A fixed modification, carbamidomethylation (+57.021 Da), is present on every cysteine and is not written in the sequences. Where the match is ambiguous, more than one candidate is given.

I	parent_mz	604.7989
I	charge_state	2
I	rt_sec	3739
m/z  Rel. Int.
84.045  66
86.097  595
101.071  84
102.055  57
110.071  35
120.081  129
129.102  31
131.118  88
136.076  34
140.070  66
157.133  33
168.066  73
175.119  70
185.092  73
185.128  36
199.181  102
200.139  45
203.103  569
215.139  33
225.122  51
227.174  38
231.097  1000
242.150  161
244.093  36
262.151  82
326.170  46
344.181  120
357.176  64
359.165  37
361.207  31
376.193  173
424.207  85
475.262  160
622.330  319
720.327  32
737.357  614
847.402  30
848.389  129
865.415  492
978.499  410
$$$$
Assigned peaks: 175.119 -> y1 +R | 262.151 -> y2 +S | 376.193 -> y3 +N | 475.262 -> y4 +V | 622.330 -> y5 +F | 737.357 -> y6 +D | 865.415 -> y7 +Q | 978.499 -> y8 +L | 231.097 -> b2 +TE | 344.181 -> b3 +L | 359.165 -> y3-NH3 | 720.327 -> y6-NH3 | 847.402 -> y7-H2O | 848.389 -> y7-NH3 | 424.207 -> y7-H2O++ | 326.170 -> b3-H2O | 203.103 -> a2 | 242.150 -> int LQ | 244.093 -> int QD | 357.176 -> int LQD | 84.045 -> imm E-H2O | 86.097 -> imm L/I | 101.071 -> imm Q | 102.055 -> imm E | 120.081 -> imm F
Call: TELQDFVNSR
ID confidence: 99%
PTMs: none
Matched intensity: 88%
Protein's organism: Giardia intestinalis

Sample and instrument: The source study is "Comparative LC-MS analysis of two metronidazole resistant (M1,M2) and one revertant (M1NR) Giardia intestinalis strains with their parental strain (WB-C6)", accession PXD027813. Sample source (organism): Giardia lamblia ATCC 50803. Conditions of this sample: material: trophozoite cells; medium: TYI-S-33; strain: WB-C6; genotype: parental, metronidazole sensitive. The proteins had been digested by trypsin. Run on Q Exactive Plus, fragmented with HCD.